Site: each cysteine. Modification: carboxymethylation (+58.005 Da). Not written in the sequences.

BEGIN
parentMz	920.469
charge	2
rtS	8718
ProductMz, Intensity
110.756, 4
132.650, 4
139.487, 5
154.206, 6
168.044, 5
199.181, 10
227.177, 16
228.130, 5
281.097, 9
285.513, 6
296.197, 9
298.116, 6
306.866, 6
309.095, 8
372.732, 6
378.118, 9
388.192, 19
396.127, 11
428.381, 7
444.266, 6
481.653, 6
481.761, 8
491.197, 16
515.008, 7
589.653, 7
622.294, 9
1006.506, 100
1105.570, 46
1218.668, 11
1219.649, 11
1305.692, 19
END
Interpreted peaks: 199.18 [a2], 227.18 [b2], 281.10 [int. CF-CO], 309.10 [int. CF], 388.19 [b3], 396.13 [int. CFS], 622.29 [b5], 1006.51 [y9], 1105.57 [y10], 1305.69 [y12]
Proposed peptides:
1. LICFSLVSPASFENVR, 90%
Modified residues: only the fixed ones
Elemental formula: C83H130N20O25S
Theoretical neutral mass: 1838.9237 Da
Cleavages seen: 6 of 15
Observed mass: 1838.923 Da

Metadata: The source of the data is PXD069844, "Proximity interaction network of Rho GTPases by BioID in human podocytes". The sample material stems from Homo sapiens. Sample details: material: immortalized podocytes, streptavidin pulldown; treatment: BioID bait Rac1; genotype: wild type. Digestion protease: trypsin. The mass spectrometer used for acquisition was Orbitrap Fusion.